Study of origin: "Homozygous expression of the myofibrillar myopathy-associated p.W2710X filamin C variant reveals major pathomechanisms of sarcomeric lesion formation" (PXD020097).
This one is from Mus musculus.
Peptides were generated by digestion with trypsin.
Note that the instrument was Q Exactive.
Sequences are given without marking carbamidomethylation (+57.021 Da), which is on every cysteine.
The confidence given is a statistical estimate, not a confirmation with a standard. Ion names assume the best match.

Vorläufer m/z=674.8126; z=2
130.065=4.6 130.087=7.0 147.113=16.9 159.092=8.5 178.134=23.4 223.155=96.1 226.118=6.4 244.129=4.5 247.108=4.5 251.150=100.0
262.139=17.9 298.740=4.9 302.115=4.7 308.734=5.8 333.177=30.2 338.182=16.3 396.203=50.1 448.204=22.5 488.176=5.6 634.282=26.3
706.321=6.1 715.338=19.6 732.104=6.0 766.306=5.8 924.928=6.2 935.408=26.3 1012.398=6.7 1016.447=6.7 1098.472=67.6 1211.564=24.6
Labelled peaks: 147.113 -> y1, 262.139 -> y2, 333.177 -> y3, 448.204 -> y4, 634.282 -> y5, 935.408 -> y8, 1098.472 -> y9, 1211.564 -> y10, 251.150 -> b2, 715.338 -> b6, 1016.447 -> b8, 130.087 -> y1-NH3, 244.129 -> y2-H2O, 396.203 -> b3-H2O, 223.155 -> a2, 302.115 -> internal WD, 488.176 -> internal WDAD, 159.092 -> immonium W
Putative IDs:
* HLYTEAWDADK (prob. 99%)
Modifications: none
Formula: C61H85N15O20
Monoisotopic mass: 1347.6095 Da
Precursor mass error: +0.8 ppm
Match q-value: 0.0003
Protein match: Nebulin (Neb, A0A571BF58)
Residues: 3931-3941
Protein's organism: Mus musculus
Stretches of unproven order: T4-A6